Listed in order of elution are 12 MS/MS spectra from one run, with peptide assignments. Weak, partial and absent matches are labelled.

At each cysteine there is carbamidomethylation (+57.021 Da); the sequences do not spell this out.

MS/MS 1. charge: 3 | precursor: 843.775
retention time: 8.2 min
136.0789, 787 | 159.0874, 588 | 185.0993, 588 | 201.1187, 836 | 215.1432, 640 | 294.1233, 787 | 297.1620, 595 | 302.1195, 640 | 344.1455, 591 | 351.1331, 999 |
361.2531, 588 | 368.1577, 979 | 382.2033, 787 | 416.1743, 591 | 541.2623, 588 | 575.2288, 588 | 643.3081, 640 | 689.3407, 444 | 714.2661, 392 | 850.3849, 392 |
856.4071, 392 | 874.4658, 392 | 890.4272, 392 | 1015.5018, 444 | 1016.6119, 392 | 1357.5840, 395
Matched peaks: -
Top hit: unknown

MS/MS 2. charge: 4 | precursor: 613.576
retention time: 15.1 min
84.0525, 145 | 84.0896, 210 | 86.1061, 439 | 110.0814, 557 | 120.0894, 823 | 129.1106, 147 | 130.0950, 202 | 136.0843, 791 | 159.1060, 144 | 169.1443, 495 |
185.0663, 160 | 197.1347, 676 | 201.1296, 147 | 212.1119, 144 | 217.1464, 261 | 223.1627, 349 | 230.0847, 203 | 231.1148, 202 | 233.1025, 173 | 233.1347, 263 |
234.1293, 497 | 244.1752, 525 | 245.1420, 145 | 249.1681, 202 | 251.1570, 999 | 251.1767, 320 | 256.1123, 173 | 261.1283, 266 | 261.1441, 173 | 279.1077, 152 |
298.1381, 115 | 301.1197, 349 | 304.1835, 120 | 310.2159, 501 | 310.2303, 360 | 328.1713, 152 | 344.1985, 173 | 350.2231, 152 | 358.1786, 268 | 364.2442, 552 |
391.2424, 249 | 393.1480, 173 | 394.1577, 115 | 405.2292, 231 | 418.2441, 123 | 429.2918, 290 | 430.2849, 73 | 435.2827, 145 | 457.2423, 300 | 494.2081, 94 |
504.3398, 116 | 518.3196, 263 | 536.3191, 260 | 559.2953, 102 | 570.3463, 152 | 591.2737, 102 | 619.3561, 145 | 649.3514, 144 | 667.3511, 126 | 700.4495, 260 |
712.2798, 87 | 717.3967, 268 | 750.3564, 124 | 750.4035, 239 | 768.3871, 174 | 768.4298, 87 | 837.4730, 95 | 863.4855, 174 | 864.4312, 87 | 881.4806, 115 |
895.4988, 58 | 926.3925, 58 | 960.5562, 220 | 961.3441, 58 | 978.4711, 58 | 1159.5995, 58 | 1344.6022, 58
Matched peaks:
y2 +PK: 244.18
y3 +F: 391.24
y4 +L: 504.34
y6 +PV: 700.45
y7 +Y: 863.49
y8 +P: 960.56
b2 +LH: 251.16
b3 +I: 364.24
b4 +A: 435.28
b5 +T: 536.32
b6 +M: 667.35
b7 +T: 768.39
b12: 1344.60
b2-H2O: 233.13
b5-H2O: 518.32
b6-H2O: 649.35
b7-H2O: 750.40
a2: 223.16
internal PVL: 310.22
internal PYP: 358.18
internal YDN: 393.15
internal PYPV: 457.24
internal PYPVLF: 717.40
Top hit: LHIATMTPYDNSFPYPVLFPK [90%]
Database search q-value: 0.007

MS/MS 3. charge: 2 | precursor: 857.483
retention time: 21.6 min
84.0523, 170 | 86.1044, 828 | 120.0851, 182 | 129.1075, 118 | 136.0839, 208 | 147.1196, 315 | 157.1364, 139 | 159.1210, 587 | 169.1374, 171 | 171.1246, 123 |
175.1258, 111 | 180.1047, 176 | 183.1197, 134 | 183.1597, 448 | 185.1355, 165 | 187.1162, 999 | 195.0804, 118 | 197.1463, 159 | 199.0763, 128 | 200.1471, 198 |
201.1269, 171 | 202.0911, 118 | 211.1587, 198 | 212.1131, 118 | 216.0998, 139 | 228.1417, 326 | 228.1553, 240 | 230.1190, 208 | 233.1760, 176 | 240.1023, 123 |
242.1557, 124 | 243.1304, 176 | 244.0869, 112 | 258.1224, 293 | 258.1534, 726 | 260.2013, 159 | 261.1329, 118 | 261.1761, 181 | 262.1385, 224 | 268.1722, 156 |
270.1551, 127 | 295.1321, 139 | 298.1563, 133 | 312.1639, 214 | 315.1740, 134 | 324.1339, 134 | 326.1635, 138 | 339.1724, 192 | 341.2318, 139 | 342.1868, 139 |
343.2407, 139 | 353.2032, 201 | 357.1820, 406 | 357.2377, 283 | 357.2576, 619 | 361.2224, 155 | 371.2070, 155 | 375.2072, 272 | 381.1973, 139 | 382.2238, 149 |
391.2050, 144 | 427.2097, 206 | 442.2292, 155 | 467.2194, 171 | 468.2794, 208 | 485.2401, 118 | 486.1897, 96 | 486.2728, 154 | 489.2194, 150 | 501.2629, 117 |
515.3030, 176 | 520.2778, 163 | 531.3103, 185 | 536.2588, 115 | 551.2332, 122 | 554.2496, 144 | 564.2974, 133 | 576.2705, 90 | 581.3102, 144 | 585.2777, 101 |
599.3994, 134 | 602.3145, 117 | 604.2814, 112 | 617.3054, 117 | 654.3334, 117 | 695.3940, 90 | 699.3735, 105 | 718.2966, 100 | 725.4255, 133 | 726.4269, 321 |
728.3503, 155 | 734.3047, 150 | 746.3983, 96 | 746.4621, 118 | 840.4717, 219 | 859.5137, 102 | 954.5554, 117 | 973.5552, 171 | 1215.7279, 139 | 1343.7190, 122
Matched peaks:
y1 +K: 147.12
y2 +L: 260.20
y3 +P: 357.26
y4 +E: 486.27
y5 +L: 599.40
y6 +F: 746.46
y7 +L: 859.51
y8 +N: 973.56
y10 +EI: 1215.73
y11 +Q: 1343.72
b2 +SV: 187.12
b3 +A: 258.15
y1-H2O: 129.11
y4-H2O: 468.28
a2: 159.12
imm F: 120.09
Top hit: SVAIQEINLFLEPLK [90%]
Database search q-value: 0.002

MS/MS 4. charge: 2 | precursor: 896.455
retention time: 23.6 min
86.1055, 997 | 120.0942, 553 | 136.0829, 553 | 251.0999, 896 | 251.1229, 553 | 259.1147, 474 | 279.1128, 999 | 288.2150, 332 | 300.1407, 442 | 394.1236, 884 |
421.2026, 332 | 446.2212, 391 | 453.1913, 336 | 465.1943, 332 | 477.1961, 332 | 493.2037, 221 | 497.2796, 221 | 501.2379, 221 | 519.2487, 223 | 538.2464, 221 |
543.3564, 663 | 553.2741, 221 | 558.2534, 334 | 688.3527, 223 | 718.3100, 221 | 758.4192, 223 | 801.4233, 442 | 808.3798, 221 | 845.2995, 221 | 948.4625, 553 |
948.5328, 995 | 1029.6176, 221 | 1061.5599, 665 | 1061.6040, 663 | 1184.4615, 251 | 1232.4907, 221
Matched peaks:
b4: 446.22
b6 +EI: 688.35
b7 +L: 801.42
b9 +IF: 1061.56
Top hit: MADKEILIFVEGPSDK [80%]

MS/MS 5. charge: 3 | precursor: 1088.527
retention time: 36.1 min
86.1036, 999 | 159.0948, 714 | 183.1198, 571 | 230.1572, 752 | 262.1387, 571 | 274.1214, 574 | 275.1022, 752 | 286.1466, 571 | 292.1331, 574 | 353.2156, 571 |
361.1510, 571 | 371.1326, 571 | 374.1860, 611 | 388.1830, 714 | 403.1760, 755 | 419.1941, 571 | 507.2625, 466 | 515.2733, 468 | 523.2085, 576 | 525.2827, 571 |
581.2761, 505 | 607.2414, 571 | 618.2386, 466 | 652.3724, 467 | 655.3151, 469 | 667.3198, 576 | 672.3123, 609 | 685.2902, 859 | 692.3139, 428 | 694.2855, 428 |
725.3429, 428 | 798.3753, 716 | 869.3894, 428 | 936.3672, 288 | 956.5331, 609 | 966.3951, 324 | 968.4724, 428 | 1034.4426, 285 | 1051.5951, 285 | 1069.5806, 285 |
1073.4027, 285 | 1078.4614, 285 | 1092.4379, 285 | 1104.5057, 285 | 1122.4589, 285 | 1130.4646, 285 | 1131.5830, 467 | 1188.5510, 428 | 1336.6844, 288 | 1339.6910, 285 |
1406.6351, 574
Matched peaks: -
Top hit: unidentified

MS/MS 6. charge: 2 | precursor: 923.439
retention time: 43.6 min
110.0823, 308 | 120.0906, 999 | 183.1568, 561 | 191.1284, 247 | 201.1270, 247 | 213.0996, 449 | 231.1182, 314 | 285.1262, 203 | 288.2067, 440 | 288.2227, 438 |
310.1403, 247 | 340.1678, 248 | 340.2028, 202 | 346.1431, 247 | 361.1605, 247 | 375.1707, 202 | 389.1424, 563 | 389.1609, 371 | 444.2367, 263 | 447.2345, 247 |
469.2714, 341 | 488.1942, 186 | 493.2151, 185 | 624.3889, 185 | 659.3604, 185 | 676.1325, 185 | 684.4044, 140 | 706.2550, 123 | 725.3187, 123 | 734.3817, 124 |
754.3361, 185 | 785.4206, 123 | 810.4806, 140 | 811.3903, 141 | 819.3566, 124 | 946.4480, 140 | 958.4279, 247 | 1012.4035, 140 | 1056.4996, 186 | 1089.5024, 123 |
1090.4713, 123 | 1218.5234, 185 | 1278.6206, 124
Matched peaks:
y6: 734.38
b2 +SL: 201.13
b4 +YE: 493.22
b6 +NF: 754.34
Top hit: SLYENFMQVESEIEK [80%]

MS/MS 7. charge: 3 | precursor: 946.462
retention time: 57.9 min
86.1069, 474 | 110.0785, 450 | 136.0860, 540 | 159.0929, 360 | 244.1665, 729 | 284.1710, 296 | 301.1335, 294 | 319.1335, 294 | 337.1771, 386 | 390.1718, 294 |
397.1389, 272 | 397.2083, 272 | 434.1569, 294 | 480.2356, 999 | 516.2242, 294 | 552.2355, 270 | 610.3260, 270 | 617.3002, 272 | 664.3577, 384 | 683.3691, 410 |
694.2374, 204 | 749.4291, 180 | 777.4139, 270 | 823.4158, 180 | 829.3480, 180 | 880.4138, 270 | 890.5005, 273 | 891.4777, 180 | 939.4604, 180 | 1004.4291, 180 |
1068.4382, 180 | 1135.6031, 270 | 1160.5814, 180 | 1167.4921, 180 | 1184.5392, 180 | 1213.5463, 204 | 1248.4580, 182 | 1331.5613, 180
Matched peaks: -
Top hit: none found

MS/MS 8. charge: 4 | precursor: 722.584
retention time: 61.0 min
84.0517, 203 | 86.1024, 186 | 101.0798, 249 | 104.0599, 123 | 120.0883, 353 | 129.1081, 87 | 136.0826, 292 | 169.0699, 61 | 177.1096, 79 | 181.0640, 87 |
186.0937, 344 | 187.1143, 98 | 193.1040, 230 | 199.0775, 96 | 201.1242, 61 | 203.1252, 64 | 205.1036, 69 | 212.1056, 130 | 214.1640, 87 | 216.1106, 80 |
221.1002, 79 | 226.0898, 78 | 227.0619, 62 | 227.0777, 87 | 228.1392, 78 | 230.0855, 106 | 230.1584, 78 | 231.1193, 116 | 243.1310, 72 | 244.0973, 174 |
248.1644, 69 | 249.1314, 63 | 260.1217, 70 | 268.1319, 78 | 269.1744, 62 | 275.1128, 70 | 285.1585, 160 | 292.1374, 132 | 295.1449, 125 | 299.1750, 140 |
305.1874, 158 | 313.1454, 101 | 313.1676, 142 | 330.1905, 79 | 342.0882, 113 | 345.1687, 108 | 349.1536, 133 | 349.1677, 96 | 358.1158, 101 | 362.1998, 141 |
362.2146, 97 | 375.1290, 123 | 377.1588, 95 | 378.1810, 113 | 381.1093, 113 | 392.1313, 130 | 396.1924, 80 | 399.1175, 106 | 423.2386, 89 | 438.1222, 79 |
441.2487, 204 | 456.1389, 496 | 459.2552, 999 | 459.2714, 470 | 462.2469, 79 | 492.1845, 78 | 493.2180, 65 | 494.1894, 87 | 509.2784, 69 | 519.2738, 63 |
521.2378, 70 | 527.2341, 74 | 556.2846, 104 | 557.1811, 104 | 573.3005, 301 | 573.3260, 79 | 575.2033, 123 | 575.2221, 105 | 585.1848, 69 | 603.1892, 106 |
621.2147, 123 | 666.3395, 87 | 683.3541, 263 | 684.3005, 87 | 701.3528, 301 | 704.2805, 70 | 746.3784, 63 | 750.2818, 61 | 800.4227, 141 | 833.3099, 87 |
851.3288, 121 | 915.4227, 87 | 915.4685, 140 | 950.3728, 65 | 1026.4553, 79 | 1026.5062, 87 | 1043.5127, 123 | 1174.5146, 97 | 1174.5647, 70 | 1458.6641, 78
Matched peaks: -
Top hit: none found

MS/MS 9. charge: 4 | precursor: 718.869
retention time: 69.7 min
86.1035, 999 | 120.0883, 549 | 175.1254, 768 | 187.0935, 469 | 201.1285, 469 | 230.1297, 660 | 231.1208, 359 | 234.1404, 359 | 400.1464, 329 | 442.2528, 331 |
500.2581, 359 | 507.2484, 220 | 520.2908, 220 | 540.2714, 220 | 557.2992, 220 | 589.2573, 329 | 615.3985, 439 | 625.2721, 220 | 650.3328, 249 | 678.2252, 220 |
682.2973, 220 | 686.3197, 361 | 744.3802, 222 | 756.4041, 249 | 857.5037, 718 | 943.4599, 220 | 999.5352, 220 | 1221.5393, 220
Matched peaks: -
Top hit: none found

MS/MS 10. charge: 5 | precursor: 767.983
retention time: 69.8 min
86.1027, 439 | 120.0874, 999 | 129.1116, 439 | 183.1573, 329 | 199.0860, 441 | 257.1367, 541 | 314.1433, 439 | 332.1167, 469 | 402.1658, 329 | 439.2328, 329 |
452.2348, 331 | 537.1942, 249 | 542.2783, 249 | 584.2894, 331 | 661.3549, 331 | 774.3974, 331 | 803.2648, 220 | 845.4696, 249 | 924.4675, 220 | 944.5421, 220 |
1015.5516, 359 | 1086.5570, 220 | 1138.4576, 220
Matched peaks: -
Top hit: unidentified

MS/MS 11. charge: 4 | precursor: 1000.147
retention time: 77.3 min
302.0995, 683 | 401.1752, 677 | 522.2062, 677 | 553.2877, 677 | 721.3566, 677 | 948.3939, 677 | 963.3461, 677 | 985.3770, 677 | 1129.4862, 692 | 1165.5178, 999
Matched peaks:
y5: 553.29
y7 +PA: 721.36
y11: 1129.49
Top hit: MVWGAHDWTM[+15.9949]FFMGNGYMNSDWGMMGGYPAASGYR [15%] / M[+15.9949]VWGAHDWTMFFMGNGYMNSDWGMMGGYPAASGYR [15%] / MVWGAHDWTMFFMGNGYMNSDWGM[+15.9949]MGGYPAASGYR [10%] / MVWGAHDWTMFFM[+15.9949]GNGYMNSDWGMMGGYPAASGYR [10%]

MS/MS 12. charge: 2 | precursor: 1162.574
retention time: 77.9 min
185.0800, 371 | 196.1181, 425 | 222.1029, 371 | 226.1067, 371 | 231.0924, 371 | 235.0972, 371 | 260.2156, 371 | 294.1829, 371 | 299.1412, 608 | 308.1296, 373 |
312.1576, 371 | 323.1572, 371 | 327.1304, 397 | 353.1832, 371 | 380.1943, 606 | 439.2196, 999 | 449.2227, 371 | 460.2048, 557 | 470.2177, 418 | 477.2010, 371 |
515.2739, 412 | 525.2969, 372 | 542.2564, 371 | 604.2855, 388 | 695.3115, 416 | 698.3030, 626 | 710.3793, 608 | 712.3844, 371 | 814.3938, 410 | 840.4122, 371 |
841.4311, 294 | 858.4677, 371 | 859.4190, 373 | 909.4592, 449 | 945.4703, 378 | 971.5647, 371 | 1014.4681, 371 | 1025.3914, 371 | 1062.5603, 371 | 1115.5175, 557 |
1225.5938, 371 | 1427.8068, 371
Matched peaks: -
Top hit: not identified

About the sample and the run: The sample: organism: Helicobacter pylori. Digest: trypsin.